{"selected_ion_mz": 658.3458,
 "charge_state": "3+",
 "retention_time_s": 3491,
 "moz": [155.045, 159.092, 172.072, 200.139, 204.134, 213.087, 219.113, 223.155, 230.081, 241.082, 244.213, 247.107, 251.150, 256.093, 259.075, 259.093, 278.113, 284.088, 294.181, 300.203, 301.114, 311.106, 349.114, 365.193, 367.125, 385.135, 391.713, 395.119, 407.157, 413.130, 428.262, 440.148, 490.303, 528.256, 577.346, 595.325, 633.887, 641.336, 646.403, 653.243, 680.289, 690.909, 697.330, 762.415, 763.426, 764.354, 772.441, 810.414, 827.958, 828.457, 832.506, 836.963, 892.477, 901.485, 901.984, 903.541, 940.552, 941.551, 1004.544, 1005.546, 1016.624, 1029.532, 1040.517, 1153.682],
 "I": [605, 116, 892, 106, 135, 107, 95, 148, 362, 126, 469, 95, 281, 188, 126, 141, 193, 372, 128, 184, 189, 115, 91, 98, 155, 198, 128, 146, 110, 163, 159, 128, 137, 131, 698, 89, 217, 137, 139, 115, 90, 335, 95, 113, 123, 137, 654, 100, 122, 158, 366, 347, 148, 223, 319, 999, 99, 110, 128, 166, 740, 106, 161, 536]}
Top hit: GNEEYNIHLASVRPVFK [0.99]
Modified residues: none
Calculated monoisotopic mass: 1972.0167 Da
Precursor mass error: -0.6 ppm
Cleavages seen: 12 of 16
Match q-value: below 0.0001
Source protein: TNase-like domain-containing protein (EHI_005150, C4M0A8)
Measured neutral mass: 1972.016 Da
Residues whose order the peaks leave open: G1-N2, S11-V12, P14-V15, F16-K17
Labelled peaks: 155.05 is b2-NH3 | 172.07 is b2 | 223.16 is int(IH-CO) | 241.08 is int(EE-H2O) | 251.15 is int(IH) | 259.09 is int(EE) | 278.11 is int(YN) | 284.09 is b3-NH3 | 294.18 is y2 | 301.11 is b3 | 365.19 is int(NIH) | 407.16 is int(EYN) | 413.13 is b4-NH3 | 490.30 is y4 | 528.26 is int(YNIH) | 577.35 is y10 2+ | 633.89 is y11 2+ | 646.40 is y5 | 690.91 is y12 2+ | 772.44 is y13 2+ | 827.96 is y14-H2O 2+ | 828.46 is y14-NH3 2+ | 832.51 is y7 | 836.96 is y14 2+ | 892.48 is y15-H2O 2+ | 901.49 is y15 2+ | 901.98 is y15 2+ isotope | 903.54 is y8 | 1016.62 is y9 | 1153.68 is y10

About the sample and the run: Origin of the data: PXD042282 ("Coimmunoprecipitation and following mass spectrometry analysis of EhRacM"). Sample origin: Entamoeba histolytica HM-1:IMSS. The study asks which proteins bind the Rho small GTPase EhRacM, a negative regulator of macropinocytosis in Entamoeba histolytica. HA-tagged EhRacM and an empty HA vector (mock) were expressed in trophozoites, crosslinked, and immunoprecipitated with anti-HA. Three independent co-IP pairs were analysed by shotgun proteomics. Recorded for this sample: strain: HM-1:IMSS; material: trophozoites; genotype: empty vector (pEhEx-HA mock); treatment: DSP crosslinking; medium: BIS medium; extract: anti-HA co-immunoprecipitation eluate. Proteolytic enzyme: trypsin. For these measurements the instrument was Orbitrap Fusion Lumos.